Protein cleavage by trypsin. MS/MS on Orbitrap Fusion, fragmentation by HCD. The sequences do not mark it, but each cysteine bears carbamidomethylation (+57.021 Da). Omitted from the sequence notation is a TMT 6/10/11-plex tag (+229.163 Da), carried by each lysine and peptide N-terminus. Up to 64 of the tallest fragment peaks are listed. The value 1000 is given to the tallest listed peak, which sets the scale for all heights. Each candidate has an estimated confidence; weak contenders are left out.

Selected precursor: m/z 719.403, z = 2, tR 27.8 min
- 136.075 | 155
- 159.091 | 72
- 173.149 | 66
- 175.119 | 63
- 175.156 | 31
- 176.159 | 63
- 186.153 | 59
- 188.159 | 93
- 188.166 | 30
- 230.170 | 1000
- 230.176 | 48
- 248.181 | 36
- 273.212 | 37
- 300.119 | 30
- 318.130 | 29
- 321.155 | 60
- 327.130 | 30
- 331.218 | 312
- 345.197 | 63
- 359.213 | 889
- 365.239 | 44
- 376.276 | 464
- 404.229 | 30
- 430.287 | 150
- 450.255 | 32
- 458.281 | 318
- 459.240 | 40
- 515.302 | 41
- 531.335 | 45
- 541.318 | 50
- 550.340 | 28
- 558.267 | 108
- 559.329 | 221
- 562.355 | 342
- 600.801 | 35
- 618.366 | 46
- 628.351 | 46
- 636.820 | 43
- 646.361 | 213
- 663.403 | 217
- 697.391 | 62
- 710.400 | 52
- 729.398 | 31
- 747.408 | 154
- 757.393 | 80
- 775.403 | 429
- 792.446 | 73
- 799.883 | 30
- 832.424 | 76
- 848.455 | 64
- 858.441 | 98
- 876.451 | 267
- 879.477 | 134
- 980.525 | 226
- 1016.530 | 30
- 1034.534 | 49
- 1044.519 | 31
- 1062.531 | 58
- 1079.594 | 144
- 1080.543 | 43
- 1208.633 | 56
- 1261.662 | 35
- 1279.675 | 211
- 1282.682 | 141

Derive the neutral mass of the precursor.
1436.791 Da, obtained as 2 × (m/z − 1.00728).

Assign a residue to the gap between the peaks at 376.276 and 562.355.
The gap equals 186.079 and corresponds to tryptophan (W), which has a residue mass of 186.079.

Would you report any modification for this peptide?
No reportable modification.

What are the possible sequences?
1. EVTSETWK | 99%

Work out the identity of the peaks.
W immonium at 159.091, whole tag at 230.170, internal TSE-H2O at 300.119, internal TSE at 318.130, a1 at 331.218, b1 at 359.213, y1 at 376.276, a2 at 430.287, b2 at 458.281, a3 at 531.335, b3-H2O at 541.318, b3 at 559.329, y2 at 562.355, a4 at 618.366, b4-H2O at 628.351, b4 at 646.361, y3 at 663.403, prec-H2O^2+ at 710.400, a5 at 747.408, b5-H2O at 757.393, b5 at 775.403, y4 at 792.446, a6 at 848.455, b6-H2O at 858.441, b6 at 876.451, y5 at 879.477, y6 at 980.525, a7 at 1034.534, b7-H2O at 1044.519, b7 at 1062.531, y7 at 1079.594

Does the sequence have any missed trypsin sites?
Count: 0.

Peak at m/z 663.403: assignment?
Peak at m/z 663.403, assigned y3: the last 3 residues (TWK), charge 1+.

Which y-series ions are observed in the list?
y1, y2, y3, y4, y5, y6 and y7.

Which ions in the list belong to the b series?
b1, b2, b3, b4, b5, b6 and b7.